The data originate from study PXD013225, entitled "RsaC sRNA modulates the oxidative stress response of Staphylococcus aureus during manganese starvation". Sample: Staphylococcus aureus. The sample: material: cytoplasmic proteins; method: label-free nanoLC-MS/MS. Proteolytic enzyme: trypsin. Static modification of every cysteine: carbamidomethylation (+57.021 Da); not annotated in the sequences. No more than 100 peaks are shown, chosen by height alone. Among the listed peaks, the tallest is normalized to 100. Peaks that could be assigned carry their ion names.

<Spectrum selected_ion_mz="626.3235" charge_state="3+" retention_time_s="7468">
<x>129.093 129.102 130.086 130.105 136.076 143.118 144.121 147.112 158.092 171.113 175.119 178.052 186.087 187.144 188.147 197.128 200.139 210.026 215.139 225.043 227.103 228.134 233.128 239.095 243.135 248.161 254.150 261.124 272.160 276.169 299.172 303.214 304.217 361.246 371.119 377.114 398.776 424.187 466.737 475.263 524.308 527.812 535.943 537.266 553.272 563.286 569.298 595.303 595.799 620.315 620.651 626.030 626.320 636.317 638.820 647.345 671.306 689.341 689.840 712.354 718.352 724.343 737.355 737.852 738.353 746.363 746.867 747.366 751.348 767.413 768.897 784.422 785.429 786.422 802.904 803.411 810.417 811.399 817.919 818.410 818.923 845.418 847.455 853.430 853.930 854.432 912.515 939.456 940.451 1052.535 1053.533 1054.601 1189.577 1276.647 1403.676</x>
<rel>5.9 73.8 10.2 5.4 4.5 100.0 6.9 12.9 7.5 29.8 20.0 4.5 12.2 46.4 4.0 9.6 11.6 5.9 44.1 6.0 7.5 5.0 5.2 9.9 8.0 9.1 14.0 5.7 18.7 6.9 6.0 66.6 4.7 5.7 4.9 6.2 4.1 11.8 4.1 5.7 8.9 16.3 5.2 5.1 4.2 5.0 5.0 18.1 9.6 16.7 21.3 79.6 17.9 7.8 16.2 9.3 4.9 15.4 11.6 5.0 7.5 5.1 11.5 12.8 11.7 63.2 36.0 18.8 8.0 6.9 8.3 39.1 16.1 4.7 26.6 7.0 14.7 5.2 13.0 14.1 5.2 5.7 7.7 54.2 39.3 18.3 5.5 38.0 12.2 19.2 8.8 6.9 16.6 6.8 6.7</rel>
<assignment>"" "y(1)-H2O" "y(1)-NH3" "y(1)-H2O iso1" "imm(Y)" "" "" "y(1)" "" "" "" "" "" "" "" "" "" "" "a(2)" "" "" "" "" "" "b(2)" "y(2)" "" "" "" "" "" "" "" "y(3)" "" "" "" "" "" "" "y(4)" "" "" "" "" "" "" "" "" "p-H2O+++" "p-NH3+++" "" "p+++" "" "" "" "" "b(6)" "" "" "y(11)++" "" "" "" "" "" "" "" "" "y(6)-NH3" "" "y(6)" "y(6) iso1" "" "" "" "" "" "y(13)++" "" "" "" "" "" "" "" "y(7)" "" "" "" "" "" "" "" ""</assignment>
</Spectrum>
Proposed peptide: EIAKCSEFKPYYLTK [0.99]
PTMs: only the fixed ones
Theoretical neutral mass: 1875.9441 Da
Error: +2.4 ppm
Intensity explained: 23%
Taxon: Staphylococcus aureus
Neutral mass: 1875.949 Da
Order not shown by the fragments: E1-I2, A3-K4, C5-S6, E7-F8, P10-Y11
Likely co-fragmented peptide: GITINTSHIEYQTDKR (3+, m/z 625.99): b(2) 171.113, y(1) 175.119, b(3) 272.160, y(2) 303.214, y(5) 647.345, y(6) 810.417, y(7) 939.456, y(8) 1052.535